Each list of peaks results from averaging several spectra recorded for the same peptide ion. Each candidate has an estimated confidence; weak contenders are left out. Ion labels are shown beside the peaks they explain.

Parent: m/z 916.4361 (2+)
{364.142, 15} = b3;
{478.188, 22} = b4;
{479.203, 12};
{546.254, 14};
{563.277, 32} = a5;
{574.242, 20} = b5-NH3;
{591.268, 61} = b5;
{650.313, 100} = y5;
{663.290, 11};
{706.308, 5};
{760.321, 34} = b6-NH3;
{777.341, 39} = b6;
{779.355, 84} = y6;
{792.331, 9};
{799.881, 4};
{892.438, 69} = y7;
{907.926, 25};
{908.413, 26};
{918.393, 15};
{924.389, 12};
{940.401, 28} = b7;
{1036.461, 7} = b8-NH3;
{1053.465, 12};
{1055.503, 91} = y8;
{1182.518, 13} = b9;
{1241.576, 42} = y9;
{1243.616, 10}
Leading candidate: YAENLWYIEPNTYR
Estimated confidence: 99%
Mods: none; Share of listed intensity explained: 81%

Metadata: The analysed material came from Zea mays. Fragmentation type: CID.